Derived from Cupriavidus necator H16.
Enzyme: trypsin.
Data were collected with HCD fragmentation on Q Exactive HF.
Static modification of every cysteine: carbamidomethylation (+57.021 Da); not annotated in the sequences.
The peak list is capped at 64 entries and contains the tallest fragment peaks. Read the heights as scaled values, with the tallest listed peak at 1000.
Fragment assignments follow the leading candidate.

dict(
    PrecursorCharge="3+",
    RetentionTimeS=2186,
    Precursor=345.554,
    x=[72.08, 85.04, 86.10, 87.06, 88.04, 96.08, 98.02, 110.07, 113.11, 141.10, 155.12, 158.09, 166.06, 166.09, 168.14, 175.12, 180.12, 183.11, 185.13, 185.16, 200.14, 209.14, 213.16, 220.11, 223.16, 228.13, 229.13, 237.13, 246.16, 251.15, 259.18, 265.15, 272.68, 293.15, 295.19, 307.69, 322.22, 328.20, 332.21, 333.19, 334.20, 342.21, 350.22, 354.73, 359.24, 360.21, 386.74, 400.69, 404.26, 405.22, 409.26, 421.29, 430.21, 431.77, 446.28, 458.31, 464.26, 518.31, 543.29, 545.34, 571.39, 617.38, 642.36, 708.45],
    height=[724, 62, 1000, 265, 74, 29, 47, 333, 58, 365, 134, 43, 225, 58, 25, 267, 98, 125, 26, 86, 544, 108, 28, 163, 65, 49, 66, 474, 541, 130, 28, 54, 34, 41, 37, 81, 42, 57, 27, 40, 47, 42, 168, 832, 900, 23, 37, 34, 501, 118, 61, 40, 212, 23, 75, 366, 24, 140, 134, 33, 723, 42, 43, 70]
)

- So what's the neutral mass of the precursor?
  1033.640 Da = 3 × (m/z − 1.00728).

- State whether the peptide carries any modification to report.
  No, none to report.

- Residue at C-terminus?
  Arginine, i.e. R.

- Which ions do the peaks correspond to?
  175.12 [y1+ +R], 246.16 [y2+ +A], 359.24 [y3+ +L], 180.12 [y3++], 458.31 [y4+ +V], 571.39 [y5+ +L], 708.45 [y6+ +H], 354.73 [y6++], 404.26 [y7++ +V], 228.13 [b2+ +NI], 464.26 [b4+ +VH], 158.09 [y1-NH3+], 229.13 [y2-NH3+], 342.21 [y3-NH3+], 87.06 [a1+], 200.14 [a2+], 185.13 [LA internal], 185.16 [IV-CO internal], 209.14 [VH-CO internal], 213.16 [IV internal], 223.16 [HL-CO internal], 237.13 [VH internal], 251.15 [HL internal], 350.22 [IVH internal], 72.08 [immonium V], 86.10 [immonium L/I], 110.07 [immonium H]

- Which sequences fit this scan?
  NIVHLVLAR (confidence 0.99)

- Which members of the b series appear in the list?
  b2 and b4.

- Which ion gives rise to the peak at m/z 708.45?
  The identity of the m/z 708.45 peak is y6+: the last 6 residues (HLVLAR), charge 1+.